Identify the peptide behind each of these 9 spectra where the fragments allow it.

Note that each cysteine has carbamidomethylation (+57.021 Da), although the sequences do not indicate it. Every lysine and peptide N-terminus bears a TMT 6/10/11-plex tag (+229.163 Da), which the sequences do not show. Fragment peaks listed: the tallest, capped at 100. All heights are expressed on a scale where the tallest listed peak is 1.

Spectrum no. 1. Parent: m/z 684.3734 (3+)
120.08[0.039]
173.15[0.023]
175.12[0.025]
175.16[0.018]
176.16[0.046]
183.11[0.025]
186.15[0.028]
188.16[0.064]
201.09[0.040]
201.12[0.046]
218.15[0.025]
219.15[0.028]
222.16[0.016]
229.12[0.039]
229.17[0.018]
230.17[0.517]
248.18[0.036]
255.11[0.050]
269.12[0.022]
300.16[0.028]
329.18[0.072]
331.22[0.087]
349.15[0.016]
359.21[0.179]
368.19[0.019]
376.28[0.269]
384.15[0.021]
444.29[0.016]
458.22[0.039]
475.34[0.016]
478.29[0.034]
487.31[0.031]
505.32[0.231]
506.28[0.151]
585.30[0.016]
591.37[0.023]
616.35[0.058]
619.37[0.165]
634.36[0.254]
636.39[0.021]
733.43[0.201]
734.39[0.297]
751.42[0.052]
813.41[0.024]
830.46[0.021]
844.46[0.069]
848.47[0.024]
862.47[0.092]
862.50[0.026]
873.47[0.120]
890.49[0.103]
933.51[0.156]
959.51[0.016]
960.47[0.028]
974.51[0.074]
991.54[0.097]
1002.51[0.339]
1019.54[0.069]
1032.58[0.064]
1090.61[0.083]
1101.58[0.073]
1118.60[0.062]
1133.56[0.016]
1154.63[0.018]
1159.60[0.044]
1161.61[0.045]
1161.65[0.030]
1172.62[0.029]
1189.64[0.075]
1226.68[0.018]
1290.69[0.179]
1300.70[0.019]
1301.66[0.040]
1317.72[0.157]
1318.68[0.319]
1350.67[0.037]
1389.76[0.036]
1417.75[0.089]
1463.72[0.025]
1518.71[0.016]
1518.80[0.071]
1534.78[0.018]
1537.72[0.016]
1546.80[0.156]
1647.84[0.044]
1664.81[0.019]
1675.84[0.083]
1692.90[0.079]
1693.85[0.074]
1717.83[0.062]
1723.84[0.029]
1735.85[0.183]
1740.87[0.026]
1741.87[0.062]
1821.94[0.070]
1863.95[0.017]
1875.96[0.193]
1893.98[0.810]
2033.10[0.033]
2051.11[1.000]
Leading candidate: EFLDREVAEVEEK - 99%
Matched intensity: 71%
Backbone bonds with an ion: 12 of 12
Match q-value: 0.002
Annotation: immonium F = 120.08, internal AE = 201.09, internal LD-CO = 201.12, internal LD = 229.12, cleaved tag = 230.17, internal EVA = 300.16, a1 = 331.22, b1 = 359.21, y1 = 376.28, a2 = 478.29, y2-H2O = 487.31, y2 = 505.32, b2 = 506.28, a3 = 591.37, y3-H2O = 616.35, b3 = 619.37, y3 = 634.36, y4 = 733.43, b4 = 734.39, y5-H2O = 844.46, y5 = 862.47, a5 = 862.50, b5-NH3 = 873.47, b5 = 890.49, y6 = 933.51, a6 = 991.54, b6-NH3 = 1002.51, b6 = 1019.54, y7 = 1032.58, a7 = 1090.61, b7-NH3 = 1101.58, b7 = 1118.60, y8 = 1161.61, a8 = 1161.65, b8-NH3 = 1172.62, b8 = 1189.64, a9 = 1290.69, b9-NH3 = 1301.66, y9 = 1317.72, b9 = 1318.68, a10 = 1389.76, b10 = 1417.75, a11 = 1518.80, b11 = 1546.80, a12 = 1647.84, b12 = 1675.84, y12 = 1692.90, parent = 2051.11

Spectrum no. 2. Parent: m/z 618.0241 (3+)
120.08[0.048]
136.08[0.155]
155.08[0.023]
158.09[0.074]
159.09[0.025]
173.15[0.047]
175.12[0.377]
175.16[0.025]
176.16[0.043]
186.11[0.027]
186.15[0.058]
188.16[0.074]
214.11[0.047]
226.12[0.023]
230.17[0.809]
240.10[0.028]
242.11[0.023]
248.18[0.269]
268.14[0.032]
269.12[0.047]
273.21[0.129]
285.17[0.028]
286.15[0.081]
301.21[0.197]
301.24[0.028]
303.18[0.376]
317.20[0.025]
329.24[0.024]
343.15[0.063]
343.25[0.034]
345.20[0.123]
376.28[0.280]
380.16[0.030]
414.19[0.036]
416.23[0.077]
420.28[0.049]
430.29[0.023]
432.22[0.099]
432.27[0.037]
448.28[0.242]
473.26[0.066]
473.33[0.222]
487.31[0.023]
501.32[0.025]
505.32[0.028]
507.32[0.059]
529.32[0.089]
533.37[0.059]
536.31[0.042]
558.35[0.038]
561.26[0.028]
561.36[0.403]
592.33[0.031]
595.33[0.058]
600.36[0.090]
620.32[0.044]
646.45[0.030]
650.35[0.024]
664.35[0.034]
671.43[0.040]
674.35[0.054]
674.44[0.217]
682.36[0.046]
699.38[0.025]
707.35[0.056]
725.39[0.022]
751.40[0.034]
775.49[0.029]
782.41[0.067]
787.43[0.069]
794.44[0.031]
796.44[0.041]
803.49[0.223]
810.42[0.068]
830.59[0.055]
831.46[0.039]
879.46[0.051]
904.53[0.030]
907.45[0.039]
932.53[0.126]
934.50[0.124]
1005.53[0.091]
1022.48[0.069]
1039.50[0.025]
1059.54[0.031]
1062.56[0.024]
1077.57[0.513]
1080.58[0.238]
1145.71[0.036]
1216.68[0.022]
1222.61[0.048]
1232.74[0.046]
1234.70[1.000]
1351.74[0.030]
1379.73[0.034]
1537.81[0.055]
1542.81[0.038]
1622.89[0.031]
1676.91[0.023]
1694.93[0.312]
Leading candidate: unidentified

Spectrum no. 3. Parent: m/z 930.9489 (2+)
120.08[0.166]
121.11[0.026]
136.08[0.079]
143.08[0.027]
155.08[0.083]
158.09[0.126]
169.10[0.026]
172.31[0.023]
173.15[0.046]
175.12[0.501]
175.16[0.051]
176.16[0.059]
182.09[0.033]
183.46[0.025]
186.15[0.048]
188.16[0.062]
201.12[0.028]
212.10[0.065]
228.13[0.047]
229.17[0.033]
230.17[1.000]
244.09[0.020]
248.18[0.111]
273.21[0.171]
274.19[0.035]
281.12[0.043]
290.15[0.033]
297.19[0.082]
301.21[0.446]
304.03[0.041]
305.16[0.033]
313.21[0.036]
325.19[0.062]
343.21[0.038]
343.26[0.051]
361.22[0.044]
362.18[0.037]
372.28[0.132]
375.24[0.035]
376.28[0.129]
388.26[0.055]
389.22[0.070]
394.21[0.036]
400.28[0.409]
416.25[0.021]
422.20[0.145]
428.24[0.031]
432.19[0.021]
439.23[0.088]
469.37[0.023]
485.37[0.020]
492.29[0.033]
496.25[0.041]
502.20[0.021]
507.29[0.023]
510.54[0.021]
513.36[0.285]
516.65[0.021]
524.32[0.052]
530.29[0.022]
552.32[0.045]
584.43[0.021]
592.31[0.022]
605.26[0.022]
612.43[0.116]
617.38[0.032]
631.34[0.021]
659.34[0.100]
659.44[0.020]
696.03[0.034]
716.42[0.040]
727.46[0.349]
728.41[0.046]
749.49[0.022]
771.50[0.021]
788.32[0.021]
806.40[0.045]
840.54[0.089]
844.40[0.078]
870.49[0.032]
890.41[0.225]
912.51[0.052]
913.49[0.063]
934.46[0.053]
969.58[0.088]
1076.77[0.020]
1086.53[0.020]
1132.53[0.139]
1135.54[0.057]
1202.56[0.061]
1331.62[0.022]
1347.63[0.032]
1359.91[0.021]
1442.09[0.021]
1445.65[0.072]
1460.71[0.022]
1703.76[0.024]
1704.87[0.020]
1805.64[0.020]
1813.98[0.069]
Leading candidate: WNEFQSNMVSSFR - 95%
Matched intensity: 31%
Backbone bonds with an ion: 8 of 12
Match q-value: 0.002
Annotation: immonium F = 120.08, y1-NH3 = 158.09, y1 = 175.12, cleaved tag = 230.17, y2-NH3 = 305.16, a1 = 388.26, b1 = 416.25, y4 = 496.25, b2 = 530.29, a3 = 631.34, b3 = 659.34, b4 = 806.40, b5 = 934.46, b7 = 1135.54, y10 = 1202.56, y11 = 1331.62, b9-H2O = 1347.63, y12 = 1445.65

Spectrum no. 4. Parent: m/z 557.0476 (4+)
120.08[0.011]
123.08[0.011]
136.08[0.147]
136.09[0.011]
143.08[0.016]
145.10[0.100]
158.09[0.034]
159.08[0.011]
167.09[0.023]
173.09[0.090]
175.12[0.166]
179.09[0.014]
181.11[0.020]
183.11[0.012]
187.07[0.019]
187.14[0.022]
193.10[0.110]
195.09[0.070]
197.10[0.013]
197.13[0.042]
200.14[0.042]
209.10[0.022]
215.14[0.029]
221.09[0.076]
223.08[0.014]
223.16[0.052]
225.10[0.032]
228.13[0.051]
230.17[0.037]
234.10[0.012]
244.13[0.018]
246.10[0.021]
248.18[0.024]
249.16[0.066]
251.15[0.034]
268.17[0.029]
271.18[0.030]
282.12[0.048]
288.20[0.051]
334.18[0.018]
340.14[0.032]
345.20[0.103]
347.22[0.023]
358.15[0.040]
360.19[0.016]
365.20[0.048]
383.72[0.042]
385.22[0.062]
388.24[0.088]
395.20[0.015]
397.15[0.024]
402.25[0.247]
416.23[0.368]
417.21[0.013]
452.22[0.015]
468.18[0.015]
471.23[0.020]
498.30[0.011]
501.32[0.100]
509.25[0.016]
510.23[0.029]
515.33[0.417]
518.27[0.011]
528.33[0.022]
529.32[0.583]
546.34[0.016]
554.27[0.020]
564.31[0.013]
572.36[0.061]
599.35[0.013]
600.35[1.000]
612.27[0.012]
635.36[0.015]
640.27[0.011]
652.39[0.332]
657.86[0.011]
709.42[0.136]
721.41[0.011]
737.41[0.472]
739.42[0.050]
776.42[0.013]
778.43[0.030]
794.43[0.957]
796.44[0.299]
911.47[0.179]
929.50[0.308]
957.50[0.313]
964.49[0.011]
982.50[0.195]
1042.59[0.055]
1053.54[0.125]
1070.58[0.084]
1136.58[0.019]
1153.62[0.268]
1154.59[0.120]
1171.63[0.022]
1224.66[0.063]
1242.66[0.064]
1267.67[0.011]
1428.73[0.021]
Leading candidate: no confident match

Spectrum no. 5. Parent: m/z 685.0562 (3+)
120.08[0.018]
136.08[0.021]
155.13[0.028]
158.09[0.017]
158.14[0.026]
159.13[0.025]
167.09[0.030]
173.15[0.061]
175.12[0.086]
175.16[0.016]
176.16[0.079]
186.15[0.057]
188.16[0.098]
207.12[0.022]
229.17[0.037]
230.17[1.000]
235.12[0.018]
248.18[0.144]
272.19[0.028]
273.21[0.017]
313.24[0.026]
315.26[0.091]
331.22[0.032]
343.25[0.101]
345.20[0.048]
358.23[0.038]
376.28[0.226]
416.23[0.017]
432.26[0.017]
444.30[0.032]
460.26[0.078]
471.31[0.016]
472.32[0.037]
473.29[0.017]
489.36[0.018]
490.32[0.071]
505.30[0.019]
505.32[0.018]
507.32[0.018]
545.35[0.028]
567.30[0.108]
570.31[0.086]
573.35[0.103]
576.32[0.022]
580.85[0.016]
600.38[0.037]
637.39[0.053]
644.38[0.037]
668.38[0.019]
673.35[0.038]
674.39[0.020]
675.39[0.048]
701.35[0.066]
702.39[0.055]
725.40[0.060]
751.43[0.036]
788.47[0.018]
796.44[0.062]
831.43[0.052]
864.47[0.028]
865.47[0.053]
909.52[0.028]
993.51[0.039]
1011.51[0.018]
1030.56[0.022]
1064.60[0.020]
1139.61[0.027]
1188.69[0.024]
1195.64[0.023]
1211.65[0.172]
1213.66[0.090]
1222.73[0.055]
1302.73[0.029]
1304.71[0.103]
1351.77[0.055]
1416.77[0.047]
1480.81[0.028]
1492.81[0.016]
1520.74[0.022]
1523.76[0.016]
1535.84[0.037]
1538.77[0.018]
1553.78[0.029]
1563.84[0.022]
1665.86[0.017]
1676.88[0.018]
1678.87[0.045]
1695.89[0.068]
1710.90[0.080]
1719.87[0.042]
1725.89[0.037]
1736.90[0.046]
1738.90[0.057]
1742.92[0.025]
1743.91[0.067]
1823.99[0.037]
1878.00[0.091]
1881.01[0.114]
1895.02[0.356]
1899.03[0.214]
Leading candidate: LTEEEKNNFNK - 99%
Matched intensity: 39%
Backbone bonds with an ion: 10 of 10
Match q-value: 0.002
Annotation: immonium F = 120.08, cleaved tag = 230.17, a1 = 315.26, b1 = 343.25, y1 = 376.28, b2 = 444.30, y2-NH3 = 473.29, y2 = 490.32, a3 = 545.35, b3 = 573.35, y3 = 637.39, a4 = 674.39, b4 = 702.39, y4 = 751.43, b5 = 831.43, y5 = 865.47, b6 = 1188.69, y6 = 1222.73, b7 = 1302.73, y7 = 1351.77, b8 = 1416.77, y8 = 1480.81, a9 = 1535.84, b9 = 1563.84, y10 = 1710.90

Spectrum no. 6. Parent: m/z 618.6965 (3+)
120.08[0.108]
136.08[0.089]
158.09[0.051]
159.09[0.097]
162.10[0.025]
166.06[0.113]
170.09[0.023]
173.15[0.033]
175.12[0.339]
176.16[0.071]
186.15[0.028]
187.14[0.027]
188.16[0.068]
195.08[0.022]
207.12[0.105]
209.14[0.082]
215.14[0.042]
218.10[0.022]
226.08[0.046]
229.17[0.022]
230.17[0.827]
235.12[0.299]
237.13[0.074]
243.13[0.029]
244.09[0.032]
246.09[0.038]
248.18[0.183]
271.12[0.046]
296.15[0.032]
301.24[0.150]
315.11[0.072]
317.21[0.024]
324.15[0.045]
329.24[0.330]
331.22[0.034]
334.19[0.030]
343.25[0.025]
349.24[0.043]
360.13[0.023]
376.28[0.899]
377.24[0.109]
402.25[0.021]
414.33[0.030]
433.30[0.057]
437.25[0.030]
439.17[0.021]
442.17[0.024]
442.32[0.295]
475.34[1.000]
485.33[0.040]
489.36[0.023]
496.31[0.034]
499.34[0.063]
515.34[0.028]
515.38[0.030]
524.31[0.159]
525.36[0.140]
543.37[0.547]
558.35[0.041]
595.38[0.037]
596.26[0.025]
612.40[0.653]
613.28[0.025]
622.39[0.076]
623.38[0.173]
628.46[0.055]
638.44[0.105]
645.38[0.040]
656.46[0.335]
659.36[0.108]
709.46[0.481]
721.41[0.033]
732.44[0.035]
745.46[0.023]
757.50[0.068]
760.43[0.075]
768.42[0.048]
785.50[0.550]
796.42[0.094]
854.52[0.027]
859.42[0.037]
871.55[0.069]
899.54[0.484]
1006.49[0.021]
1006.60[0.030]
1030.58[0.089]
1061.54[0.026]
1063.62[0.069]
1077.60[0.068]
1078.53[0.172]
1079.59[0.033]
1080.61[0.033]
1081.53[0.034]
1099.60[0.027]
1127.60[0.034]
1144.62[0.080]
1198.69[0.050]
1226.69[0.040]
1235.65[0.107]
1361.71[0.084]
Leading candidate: not identified

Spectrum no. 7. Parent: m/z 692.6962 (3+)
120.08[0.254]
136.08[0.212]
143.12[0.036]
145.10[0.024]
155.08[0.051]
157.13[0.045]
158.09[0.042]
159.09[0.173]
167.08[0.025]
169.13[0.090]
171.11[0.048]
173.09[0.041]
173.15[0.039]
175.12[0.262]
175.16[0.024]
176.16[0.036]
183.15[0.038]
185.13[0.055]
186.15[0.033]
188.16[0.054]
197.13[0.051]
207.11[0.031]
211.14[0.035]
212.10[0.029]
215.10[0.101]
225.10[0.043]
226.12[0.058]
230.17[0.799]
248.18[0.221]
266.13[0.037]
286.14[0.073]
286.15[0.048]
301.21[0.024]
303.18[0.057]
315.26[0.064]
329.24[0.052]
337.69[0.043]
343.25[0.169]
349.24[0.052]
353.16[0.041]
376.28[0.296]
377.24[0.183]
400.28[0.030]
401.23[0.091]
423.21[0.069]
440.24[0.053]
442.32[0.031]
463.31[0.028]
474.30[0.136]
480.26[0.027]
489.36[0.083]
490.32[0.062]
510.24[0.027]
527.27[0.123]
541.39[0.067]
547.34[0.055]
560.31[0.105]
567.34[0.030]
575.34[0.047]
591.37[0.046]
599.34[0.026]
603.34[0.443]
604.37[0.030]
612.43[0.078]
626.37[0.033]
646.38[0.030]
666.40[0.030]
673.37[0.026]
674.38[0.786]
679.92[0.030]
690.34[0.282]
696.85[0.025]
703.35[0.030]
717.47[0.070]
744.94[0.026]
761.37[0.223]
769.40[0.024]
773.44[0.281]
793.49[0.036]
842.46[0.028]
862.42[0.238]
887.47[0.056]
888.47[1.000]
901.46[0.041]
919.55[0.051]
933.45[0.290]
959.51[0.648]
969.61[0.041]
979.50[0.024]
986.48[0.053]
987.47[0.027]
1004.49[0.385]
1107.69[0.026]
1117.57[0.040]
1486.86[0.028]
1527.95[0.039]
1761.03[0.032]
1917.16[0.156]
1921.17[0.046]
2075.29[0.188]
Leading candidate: IMEAVDAIAATAYSHQR - 99%
Matched intensity: 67%
Backbone bonds with an ion: 16 of 16
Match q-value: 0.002
Annotation: immonium Y = 136.08, internal AV-CO = 143.12, internal AT-CO = 145.10, internal AT-H2O = 155.08, internal AI-CO = 157.13, y1-NH3 = 158.09, internal AV = 171.11, internal AT = 173.09, y1 = 175.12, internal AI = 185.13, internal VD = 215.10, internal SH = 225.10, cleaved tag = 230.17, internal HQ = 266.13, internal AVD = 286.14, y2-NH3 = 286.15, y2 = 303.18, a1 = 315.26, b1 = 343.25, internal SHQ = 353.16, y3-NH3 = 423.21, y3 = 440.24, b2 = 474.30, y4-NH3 = 510.24, y4 = 527.27, a3 = 575.34, b3 = 603.34, a4 = 646.38, b4 = 674.38, y5 = 690.34, y6 = 761.37, b5 = 773.44, y7 = 862.42, b6 = 888.47, y8 = 933.45, b7 = 959.51, y9-H2O = 986.48, y9-NH3 = 987.47, y9 = 1004.49, y10 = 1117.57

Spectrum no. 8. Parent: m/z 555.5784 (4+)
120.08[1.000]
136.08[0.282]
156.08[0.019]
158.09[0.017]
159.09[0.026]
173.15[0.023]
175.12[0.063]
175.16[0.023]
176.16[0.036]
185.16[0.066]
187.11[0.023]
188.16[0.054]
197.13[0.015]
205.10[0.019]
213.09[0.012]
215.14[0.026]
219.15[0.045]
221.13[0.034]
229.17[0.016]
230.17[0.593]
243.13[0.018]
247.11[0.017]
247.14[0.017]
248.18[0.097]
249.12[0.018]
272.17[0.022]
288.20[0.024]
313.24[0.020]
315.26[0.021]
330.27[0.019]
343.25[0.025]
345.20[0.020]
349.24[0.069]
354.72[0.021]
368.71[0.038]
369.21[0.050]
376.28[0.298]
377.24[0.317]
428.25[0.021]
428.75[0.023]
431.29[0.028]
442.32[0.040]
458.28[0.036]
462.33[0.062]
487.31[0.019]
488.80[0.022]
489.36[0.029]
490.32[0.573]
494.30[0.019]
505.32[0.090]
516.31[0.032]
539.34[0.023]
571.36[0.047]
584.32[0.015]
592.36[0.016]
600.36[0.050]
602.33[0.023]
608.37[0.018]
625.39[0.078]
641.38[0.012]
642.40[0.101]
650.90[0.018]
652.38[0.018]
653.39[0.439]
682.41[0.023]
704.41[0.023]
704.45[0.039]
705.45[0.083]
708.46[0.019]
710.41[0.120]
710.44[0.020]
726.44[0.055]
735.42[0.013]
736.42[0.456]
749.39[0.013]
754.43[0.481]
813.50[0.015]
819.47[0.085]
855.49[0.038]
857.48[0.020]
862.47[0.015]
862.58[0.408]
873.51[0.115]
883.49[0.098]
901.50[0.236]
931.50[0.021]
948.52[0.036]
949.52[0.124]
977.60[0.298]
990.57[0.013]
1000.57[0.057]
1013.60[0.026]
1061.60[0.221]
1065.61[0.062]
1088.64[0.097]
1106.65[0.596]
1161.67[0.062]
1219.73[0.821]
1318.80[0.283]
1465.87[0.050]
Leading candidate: FLYTFVIEDKEK - 99%
Matched intensity: 77%
Backbone bonds with an ion: 11 of 11
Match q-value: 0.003
Annotation: immonium F = 120.08, immonium Y = 136.08, internal IE-CO = 215.14, internal FV-CO = 219.15, internal TF-CO = 221.13, cleaved tag = 230.17, internal IE = 243.13, internal FV = 247.14, internal TF = 249.12, a1 = 349.24, y1 = 376.28, b1 = 377.24, a2 = 462.33, y2-H2O = 487.31, b2 = 490.32, y2 = 505.32, internal EDK-H2O = 584.32, internal EDK = 602.33, a3 = 625.39, y7-H2O++ = 650.90, b3 = 653.39, a4 = 726.44, b4-H2O = 736.42, b4 = 754.43, y3 = 862.58, a5 = 873.51, b5-H2O = 883.49, b5 = 901.50, y4 = 977.60, b6 = 1000.57, y5-H2O = 1088.64, y5 = 1106.65, y6 = 1219.73, y7 = 1318.80, y8 = 1465.87

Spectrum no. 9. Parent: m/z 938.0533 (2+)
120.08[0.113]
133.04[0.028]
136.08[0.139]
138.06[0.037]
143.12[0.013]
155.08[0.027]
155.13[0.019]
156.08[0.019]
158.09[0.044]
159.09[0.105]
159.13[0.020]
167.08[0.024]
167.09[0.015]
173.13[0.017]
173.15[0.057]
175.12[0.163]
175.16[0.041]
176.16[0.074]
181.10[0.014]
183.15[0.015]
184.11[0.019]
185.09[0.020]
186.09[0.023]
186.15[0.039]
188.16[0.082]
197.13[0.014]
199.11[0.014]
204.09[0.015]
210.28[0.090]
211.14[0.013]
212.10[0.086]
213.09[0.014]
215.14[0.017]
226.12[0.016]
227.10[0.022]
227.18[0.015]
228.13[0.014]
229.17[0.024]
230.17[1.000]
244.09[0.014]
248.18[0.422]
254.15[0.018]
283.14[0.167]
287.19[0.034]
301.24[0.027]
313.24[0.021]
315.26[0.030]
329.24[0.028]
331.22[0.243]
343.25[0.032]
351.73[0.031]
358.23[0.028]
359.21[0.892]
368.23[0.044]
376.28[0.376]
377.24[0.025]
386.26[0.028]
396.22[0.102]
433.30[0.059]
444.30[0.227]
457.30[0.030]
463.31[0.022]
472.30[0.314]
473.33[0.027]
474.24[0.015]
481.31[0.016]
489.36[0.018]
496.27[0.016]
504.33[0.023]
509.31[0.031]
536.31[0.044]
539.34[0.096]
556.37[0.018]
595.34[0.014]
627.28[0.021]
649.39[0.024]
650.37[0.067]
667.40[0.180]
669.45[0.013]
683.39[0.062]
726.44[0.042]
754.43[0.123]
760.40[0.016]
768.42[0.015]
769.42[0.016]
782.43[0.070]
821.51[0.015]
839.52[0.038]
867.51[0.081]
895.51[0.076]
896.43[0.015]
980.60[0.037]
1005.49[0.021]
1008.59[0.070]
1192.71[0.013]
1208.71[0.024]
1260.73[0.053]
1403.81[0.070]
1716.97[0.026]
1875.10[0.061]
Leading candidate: EIPNAIILDQYK - 99%
Matched intensity: 66%
Backbone bonds with an ion: 10 of 11
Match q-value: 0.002
Annotation: immonium Y = 136.08, internal NA-CO = 158.09, internal IP-CO = 183.15, internal PN-CO = 184.11, internal NA = 186.09, internal IP = 211.14, internal PN = 212.10, internal II = 227.18, cleaved tag = 230.17, internal DQ = 244.09, internal PNA = 283.14, a1 = 331.22, b1 = 359.21, y1 = 376.28, internal IPNA = 396.22, a2 = 444.30, b2 = 472.30, internal PNAII = 509.31, y2 = 539.34, y3-H2O = 649.39, y3-NH3 = 650.37, y3 = 667.40, b4 = 683.39, a5 = 726.44, b5 = 754.43, y4 = 782.43, a6 = 839.52, b6 = 867.51, y5 = 895.51, b7 = 980.60, y6 = 1008.59, y8 = 1192.71, b9 = 1208.71, y10 = 1403.81, parent = 1875.10

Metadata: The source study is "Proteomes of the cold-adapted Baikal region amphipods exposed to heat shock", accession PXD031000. enzyme=trypsin. Run on Q Exactive. Peaks come from MaxQuant's processed lists, in which most multiply charged fragments are given as 1+.